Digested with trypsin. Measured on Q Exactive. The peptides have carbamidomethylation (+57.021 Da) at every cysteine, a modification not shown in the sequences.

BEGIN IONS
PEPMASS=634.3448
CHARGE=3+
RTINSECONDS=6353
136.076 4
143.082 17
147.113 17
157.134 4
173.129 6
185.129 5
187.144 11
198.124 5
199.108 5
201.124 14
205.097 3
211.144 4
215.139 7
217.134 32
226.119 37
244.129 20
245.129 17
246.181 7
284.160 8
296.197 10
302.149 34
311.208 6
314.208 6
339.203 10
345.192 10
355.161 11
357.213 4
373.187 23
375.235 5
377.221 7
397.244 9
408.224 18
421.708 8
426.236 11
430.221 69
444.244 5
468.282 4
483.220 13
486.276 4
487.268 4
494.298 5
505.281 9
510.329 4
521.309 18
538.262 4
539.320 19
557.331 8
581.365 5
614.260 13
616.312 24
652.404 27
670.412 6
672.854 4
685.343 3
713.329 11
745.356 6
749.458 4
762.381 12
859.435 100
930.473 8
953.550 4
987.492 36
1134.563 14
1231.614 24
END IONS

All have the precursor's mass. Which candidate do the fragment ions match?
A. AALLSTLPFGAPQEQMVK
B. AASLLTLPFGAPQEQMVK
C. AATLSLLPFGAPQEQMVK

(C)
The b and y ion matches total 16 for A, 16 for B and 19 for C.

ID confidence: 99%
Marked peaks:
143.082 b2
147.113 y1
173.129 internal LS-CO
187.144 internal TL-CO
201.124 internal LS
205.097 internal FG
211.144 internal LP
215.139 internal TL
217.134 internal PF-CO
226.119 b3-H2O
244.129 b3
245.129 internal PF
246.181 y2
296.197 internal LSL-H2O
302.149 internal PFG
314.208 internal LSL
339.203 b4-H2O
355.161 internal PQE
357.213 b4
373.187 internal PFGA
377.221 y3
421.708 y7-NH3(2+)
426.236 b5-H2O
430.221 y7(2+)
444.244 b5
483.220 internal PQEQ
487.268 y4-H2O
505.281 y4
539.320 b6-H2O
557.331 b6
614.260 internal PQEQM
616.312 y11(2+)
652.404 b7-H2O
670.412 b7
672.854 y12(2+)
713.329 internal PQEQMV
745.356 y6-NH3
749.458 b8-H2O
762.381 y6
859.435 y7
930.473 y8
953.550 b10-H2O
987.492 y9
1134.563 y10
1231.614 y11